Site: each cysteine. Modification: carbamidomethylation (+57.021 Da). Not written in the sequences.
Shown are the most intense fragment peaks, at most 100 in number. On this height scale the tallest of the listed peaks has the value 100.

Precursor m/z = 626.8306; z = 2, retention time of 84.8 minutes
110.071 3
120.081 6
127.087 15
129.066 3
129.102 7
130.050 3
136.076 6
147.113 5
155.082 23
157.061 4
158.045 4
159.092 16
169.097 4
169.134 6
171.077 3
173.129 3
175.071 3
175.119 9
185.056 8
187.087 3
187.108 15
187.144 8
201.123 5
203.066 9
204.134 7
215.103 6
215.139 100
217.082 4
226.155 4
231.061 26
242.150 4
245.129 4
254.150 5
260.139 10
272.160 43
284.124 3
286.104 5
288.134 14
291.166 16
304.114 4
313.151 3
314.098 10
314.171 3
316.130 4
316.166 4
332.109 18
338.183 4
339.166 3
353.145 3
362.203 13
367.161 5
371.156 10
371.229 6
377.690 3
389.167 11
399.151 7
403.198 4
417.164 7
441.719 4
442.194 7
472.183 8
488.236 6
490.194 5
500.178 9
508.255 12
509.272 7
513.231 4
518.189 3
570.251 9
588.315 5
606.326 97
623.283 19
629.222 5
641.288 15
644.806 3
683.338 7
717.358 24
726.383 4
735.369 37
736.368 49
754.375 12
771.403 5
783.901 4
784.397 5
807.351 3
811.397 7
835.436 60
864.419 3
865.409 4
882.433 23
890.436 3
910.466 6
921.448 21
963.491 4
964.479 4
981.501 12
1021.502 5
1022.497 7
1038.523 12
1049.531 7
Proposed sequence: APGSAEQLQVGPV
Confidence: secure
Theoretical neutral mass: 1251.6459 Da
Matched intensity: 32%
Bond coverage: 8 of 12
Identified fragments:
215.139 y2
736.368 b8-H2O
272.160 y3
882.433 b9
623.283 b7-H2O
641.288 b7
1038.523 b11
981.501 b10
754.375 b8
570.251 int(PGSAEQ)
442.194 int(PGSAE)
371.229 y4
254.150 y3-H2O
1021.502 b11-NH3
865.409 b9-NH3
964.479 b10-NH3
513.231 b6
726.383 a8
169.097 b2
963.491 b10-H2O
864.419 b9-H2O
313.151 b4

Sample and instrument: Sampled organism(s): Homo sapiens. Pulverised disc tissue extracted with 4M GuHCl, ethanol precipitated, reduced/alkylated, trypsin/LysC digested, high-pH reversed-phase fractionated into 4 fractions; nanoLC C18 50 cm, Orbitrap Fusion Lumos, positive DDA, HCD, label-free MaxQuant LFQ. Sample details: material: intervertebral disc; extract: 4M guanidine hydrochloride extract, tryptic peptides; fraction: high pH reversed-phase fraction 2. Cleaved with trypsin. Fragmentation was carried out by HCD, with Orbitrap Fusion Lumos as the instrument.